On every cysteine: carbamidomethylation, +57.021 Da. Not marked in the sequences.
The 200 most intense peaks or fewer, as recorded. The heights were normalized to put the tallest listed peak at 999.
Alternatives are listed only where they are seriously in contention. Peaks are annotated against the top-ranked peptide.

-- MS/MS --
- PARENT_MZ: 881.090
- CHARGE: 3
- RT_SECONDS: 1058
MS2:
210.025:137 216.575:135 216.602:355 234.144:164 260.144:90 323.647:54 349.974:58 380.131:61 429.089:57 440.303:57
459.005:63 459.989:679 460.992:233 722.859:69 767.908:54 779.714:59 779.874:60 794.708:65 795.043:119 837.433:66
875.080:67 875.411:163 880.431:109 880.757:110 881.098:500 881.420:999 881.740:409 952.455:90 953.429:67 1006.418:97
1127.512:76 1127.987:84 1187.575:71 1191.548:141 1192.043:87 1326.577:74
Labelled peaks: y(2) +SK (234.144); y(8) (837.433); y(9) +D (952.455); y(12) +ENM (1326.577); y(20)++ (1127.512); y(21)++ +K (1191.548); y(21)+++ (794.708); b(2) +MK (260.144); b(12)++ (722.859); b(13)++ +N (779.874); b(16)++ +MDT (953.429); p-H2O+++ (875.080); p-NH3+++ (875.411); y(21)+++ isotope (795.043); y(21)++ isotope (1192.043)
Proposed peptides:
1. MKKEDNIQAKEENMDTSNTSISK (0.90)
Monoisotopic mass: 2640.2371 Da
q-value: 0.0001
Protein match: La-related protein 7 (LARP7, Q4G0J3)

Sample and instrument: Species: Homo sapiens. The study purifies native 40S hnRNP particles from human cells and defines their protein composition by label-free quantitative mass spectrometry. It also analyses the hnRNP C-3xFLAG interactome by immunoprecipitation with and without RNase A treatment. The peptides come from proteins digested with trypsin.